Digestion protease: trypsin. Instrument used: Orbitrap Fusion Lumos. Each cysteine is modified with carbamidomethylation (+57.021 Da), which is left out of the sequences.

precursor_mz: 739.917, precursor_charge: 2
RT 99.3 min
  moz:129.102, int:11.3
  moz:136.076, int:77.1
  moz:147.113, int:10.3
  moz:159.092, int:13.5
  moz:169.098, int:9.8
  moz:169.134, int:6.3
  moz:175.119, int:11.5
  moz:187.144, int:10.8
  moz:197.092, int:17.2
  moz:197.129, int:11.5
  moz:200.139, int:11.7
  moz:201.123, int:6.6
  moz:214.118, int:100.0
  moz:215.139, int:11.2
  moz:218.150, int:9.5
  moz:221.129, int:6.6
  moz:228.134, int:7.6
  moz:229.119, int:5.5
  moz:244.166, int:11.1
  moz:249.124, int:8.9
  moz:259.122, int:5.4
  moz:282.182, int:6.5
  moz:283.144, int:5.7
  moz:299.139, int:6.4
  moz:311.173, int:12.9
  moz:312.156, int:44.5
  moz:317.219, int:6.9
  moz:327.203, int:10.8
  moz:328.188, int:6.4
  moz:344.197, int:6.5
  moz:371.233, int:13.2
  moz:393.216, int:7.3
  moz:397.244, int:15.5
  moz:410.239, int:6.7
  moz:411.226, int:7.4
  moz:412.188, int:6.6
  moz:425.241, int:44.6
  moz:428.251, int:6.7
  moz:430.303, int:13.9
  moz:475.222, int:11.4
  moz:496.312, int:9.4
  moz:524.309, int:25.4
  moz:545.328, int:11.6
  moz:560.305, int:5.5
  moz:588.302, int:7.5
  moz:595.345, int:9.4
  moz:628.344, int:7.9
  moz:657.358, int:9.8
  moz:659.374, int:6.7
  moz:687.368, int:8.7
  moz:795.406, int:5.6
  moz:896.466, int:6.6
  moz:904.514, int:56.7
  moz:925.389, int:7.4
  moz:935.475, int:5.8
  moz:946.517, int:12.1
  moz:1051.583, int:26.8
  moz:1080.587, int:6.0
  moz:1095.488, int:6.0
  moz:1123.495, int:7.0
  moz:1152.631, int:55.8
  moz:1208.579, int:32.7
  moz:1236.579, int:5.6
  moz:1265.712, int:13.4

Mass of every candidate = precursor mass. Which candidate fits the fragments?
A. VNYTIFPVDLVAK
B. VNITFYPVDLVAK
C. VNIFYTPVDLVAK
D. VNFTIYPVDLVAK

B, that is, VNITFYPVDLVAK. The b and y ions that match come to 8 for A, 13 for B, 10 for C and 9 for D.

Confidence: almost certain
Fragment annotation: 214.12 is b2, 136.08 is imm. Y, 904.51 is y8, 1152.63 is y10, 425.24 is internal PVDL, 312.16 is internal PVD, 1051.58 is y9, 524.31 is internal PVDLV, 197.09 is b2-NH3, 430.30 is y4, 1265.71 is y11, 371.23 is y7++, 200.14 is y2-H2O, 545.33 is y5, 197.13 is internal PV, 475.22 is internal YPVD, 129.10 is y1-H2O, 215.14 is internal IT, 187.14 is internal IT-CO, 327.20 is b3, 147.11 is y1, 218.15 is y2, 595.35 is internal PVDLVA, 249.12 is internal TF, 228.13 is internal NI, 411.23 is b4-NH3, 317.22 is y3, 428.25 is b4, 410.24 is b4-H2O, 412.19 is internal TFY, 201.12 is y2-NH3, 221.13 is internal TF-CO, 328.19 is internal VDL, 169.13 is internal PV-CO, 229.12 is internal DL